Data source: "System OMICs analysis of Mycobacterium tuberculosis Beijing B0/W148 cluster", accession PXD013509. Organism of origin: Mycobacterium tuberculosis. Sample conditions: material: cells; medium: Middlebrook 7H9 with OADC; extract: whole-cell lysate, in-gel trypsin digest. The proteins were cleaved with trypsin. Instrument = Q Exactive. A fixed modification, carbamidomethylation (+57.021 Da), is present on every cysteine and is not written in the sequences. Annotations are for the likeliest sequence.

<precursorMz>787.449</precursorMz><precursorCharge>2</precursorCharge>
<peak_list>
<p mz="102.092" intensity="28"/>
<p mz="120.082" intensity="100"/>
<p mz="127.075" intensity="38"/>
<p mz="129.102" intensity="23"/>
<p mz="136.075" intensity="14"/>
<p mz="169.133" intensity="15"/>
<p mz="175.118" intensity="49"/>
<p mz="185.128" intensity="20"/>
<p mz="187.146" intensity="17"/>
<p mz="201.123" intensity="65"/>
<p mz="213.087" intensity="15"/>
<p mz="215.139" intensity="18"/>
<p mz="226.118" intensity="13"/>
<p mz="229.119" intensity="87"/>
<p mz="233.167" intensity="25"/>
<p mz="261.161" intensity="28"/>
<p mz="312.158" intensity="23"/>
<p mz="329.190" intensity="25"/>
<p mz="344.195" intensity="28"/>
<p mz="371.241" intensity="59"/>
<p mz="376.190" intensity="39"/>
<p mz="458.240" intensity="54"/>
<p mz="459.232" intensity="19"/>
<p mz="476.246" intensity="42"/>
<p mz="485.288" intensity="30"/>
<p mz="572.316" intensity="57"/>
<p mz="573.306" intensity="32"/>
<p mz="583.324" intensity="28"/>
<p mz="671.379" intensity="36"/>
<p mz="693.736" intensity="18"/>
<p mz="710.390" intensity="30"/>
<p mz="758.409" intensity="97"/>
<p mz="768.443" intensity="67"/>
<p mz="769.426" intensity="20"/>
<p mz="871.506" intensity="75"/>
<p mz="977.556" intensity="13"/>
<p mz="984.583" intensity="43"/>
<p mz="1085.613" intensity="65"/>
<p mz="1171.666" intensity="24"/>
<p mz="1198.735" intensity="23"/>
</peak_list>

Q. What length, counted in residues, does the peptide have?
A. The peptide is 15 residues long.

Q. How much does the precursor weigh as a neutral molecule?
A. 1572.883 Da, the result of (m/z minus 1.00728) times 2.

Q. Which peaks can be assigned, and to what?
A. {"175.118": "y1+", "329.190": "y3+", "485.288": "y5+", "572.316": "y6+", "671.379": "y7+", "758.409": "y8+", "871.506": "y9+", "984.583": "y10+", "1085.613": "y11+", "1198.735": "y12+", "229.119": "b2+", "376.190": "b3+", "201.123": "a2+", "187.146": "internal LT-CO", "215.139": "internal LT", "233.167": "internal LF-CO", "261.161": "internal LF", "120.082": "imm. F"}

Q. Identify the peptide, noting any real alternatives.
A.
- DLFLTLLSVSGVGPR | almost certain